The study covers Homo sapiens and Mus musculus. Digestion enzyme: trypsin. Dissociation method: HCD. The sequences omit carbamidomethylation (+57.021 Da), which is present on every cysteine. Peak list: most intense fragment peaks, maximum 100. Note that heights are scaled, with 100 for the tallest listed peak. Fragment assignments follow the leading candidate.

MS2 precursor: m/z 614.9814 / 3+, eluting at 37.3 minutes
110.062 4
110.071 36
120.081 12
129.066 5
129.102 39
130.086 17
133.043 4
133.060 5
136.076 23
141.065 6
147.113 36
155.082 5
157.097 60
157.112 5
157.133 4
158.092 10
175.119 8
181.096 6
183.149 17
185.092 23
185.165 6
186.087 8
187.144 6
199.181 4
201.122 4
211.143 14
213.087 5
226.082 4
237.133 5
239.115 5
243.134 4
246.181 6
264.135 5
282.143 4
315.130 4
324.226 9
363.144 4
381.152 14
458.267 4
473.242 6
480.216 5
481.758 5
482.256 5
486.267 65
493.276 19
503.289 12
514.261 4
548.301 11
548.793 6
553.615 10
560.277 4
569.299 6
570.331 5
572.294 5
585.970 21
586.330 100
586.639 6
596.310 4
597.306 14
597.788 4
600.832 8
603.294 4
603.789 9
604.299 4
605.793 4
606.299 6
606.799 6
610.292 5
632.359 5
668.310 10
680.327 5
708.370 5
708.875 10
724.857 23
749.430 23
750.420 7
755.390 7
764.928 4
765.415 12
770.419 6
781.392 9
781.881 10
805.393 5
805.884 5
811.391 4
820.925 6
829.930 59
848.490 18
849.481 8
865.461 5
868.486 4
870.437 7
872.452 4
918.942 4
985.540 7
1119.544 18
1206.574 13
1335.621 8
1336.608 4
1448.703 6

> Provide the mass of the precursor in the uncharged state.
1841.922 Da; that is (m/z − 1.00728) times 3.

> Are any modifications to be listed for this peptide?
Modifications to report: none.

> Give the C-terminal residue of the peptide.
Residue: lysine (K).

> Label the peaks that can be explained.
147.113: y1 | 246.181: y2 | 1119.544: y10 | 560.277: y10^2+ | 1206.574: y11 | 603.789: y11^2+ | 1335.621: y12 | 668.310: y12^2+ | 1448.703: y13 | 724.857: y13^2+ | 781.392: y14^2+ | 829.930: y15^2+ | 553.615: y15^3+ | 585.970: y16^3+ | 185.092: b2 | 282.143: b3 | 129.102: y1-H2O | 130.086: y1-NH3 | 820.925: y15-H2O^2+ | 264.135: b3-H2O | 157.097: a2 | 324.226: internal-PLL

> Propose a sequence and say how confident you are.
SPPLLESPDASRESMVK
Chance of being right: 99%